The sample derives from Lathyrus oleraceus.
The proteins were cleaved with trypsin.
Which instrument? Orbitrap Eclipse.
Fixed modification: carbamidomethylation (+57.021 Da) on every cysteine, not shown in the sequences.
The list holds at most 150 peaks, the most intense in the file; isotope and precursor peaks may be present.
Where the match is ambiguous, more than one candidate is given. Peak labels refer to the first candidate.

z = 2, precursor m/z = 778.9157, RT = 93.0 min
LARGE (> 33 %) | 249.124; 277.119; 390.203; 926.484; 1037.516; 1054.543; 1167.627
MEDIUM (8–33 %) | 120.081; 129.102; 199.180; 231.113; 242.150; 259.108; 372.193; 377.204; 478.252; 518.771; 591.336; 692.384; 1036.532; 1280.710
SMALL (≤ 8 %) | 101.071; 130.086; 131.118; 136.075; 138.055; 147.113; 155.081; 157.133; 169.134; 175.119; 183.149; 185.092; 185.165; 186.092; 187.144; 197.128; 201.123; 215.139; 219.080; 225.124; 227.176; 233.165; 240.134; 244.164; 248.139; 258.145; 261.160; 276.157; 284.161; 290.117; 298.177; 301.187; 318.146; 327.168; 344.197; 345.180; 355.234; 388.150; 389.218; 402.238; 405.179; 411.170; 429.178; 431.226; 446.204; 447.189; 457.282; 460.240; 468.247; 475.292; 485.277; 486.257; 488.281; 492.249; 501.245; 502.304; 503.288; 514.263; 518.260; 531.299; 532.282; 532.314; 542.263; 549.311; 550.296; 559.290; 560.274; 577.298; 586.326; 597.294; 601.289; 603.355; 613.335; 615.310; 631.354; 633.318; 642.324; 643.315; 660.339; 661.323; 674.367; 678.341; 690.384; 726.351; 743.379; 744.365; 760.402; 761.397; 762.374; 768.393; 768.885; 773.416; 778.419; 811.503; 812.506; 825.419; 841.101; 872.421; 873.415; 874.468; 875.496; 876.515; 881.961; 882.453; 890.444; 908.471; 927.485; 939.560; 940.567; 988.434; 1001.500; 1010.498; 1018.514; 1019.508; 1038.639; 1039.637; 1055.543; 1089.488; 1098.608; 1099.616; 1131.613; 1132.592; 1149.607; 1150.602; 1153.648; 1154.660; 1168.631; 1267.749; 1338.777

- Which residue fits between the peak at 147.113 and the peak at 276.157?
  A gap of 129.044 fits glutamate (E), residue mass 129.043.

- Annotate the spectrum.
  147.113 y1 +K
276.157 y2 +E
377.204 y3 +T
478.252 y4 +T
591.336 y5 +L
692.384 y6 +T
926.484 y8 +FS
1054.543 y9 +Q
1167.627 y10 +L
1280.710 y11 +L
277.119 b2 +EF
390.203 b3 +L
503.288 b4 +L
129.102 y1-H2O
130.086 y1-NH3
258.145 y2-H2O
460.240 y4-H2O
674.367 y6-H2O
908.471 y8-H2O
1036.532 y9-H2O
1037.516 y9-NH3
518.771 y9-H2O++
1149.607 y10-H2O
259.108 b2-H2O
372.193 b3-H2O
485.277 b4-H2O
613.335 b5-H2O
760.402 b6-H2O
249.124 a2
475.292 a4
187.144 internal-TL-CO
197.128 internal-TL-H2O
199.180 internal-LL-CO
215.139 internal-TL
227.176 internal-LL
233.165 internal-FL-CO
242.150 internal-LQ
261.160 internal-FL
355.234 internal-LLQ
389.218 internal-LQF
502.304 internal-FLLQ
101.071 immonium Q
120.081 immonium F
927.485 y8 isotope
1055.543 y9 isotope
1150.602 y10-H2O isotope
1168.631 y10 isotope

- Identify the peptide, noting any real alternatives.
    EFLLQFSTLTTEK (prob. 99%)
Probably mixed in: AM[Oxidation]ALDVQPLLAEIR [z=2] - y1 175.119, b2 219.080, b3 290.117, y4 488.281, y7 811.503, y8 939.560, y9 1038.639